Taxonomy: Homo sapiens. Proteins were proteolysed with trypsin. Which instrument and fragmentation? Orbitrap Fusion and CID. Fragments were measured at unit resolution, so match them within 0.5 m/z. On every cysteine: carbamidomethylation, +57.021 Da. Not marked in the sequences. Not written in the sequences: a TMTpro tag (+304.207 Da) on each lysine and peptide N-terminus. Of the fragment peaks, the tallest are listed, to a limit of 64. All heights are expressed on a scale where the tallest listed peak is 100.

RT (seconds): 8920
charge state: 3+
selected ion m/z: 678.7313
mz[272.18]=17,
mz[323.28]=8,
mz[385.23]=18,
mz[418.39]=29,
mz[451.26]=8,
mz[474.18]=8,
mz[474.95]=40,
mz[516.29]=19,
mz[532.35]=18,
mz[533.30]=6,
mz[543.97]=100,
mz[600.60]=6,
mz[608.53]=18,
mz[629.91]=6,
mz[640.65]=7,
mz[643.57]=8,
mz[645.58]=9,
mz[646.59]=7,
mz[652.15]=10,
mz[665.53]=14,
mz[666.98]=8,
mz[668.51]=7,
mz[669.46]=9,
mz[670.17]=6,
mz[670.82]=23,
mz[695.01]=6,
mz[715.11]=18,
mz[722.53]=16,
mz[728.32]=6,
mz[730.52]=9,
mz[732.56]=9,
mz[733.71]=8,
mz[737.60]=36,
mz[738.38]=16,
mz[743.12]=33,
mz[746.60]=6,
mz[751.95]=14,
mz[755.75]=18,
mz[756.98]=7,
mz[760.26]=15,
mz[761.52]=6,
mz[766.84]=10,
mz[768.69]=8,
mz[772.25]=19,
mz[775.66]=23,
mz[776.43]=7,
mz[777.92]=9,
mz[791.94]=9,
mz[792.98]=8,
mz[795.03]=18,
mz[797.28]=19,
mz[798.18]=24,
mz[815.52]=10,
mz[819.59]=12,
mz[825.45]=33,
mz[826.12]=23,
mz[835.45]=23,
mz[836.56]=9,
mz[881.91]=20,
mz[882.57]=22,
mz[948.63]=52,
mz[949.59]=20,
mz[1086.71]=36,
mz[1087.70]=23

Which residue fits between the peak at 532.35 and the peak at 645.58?
Measured gap 113.23 versus residue mass 113.08: a match to leucine or isoleucine (L/I).

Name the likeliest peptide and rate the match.
SLCGIIPGLSSIFLPR
Reliability: 0.99

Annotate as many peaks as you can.
y2 272.18, y5++ 323.28, y3 385.23, b6++ 474.95, y4 532.35, y4 isotope 533.30, y10++ 543.97, y11++ 600.60, b9++ 608.53, y5 645.58, b10++ 652.15, b3 665.53, b4 722.53, y6 732.56, b12-H2O++ 743.12, b12++ 751.95, y7 819.59, b13++ 825.45, b5 835.45, b5 isotope 836.56, b14++ 881.91, b6 948.63, b6 isotope 949.59, y10 1086.71, y10 isotope 1087.70

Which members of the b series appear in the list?
b3, b4, b5, b6, b9, b10, b12, b13 and b14.

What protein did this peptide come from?
Zinc transporter 6 (SLC30A6, Q6NXT4), residues 182 to 197.

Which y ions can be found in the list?
y2, y3, y4, y5, y6, y7, y10 and y11.